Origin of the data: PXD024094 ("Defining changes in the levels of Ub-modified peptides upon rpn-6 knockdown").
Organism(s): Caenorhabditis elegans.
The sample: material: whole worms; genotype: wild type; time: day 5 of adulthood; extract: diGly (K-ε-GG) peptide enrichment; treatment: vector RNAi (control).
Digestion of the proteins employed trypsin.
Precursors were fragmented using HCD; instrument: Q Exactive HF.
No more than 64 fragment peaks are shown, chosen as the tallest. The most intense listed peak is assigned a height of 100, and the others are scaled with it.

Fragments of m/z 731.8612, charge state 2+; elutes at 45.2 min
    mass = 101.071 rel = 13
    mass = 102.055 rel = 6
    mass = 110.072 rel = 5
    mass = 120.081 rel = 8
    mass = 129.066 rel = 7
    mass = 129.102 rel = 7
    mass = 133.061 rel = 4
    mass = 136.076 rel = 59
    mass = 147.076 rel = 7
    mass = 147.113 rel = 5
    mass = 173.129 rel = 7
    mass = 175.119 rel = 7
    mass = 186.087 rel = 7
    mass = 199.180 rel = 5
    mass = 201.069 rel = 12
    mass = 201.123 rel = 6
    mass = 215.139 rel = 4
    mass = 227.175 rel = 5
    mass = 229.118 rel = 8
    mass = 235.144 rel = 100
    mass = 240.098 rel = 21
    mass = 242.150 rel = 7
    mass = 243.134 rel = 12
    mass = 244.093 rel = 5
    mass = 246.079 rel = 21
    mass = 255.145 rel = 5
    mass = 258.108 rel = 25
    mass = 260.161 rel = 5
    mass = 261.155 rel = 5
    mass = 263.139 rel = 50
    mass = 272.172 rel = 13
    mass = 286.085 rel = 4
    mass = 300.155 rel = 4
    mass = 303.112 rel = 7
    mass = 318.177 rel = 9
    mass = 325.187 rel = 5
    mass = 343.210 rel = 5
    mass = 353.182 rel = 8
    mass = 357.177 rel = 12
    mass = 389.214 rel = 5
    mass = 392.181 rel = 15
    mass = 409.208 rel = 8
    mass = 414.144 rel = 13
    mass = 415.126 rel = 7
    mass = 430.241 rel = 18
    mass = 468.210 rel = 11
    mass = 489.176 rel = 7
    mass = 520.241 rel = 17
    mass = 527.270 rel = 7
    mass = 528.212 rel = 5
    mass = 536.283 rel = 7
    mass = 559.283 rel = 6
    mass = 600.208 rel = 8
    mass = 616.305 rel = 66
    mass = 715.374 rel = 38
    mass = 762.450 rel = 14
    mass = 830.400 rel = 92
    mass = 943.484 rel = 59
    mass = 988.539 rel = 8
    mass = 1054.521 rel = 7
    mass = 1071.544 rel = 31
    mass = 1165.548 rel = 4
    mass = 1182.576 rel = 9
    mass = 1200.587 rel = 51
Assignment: YVEQIDVGESAPR
P(correct): 99%
Mods: none
Molecular formula: C63H99N17O23
Monoisotopic mass: 1461.7100 Da
Error: -1.5 ppm
Explained intensity: 74%
Bonds covered: 11 of 12
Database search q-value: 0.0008
From protein: Methionine--tRNA ligase, cytoplasmic (mars-1, Q20970)
Residues: 780-792
Neutral mass: 1461.708 Da
Peptide ends: one end was not made by the enzyme
Order not fixed by the main ion series: Y1-V2
Peak identities:
imm Q	101.071
imm E	102.055
imm Y	136.076
y1	175.119
internal VE-CO	201.123
internal VE	229.118
a2	235.144
internal EQ-H2O	240.098
internal QI	242.150
y2-NH3	255.145
internal EQ	258.108
b2	263.139
y2	272.172
y3	343.210
internal VEQ	357.177
b3	392.181
y4	430.241
b4	520.241
y10-H2O 2+	527.270
y5	559.283
y6	616.305
y7	715.374
y8	830.400
y9	943.484
y10-NH3	1054.521
y10	1071.544
y11-H2O	1182.576
y11	1200.587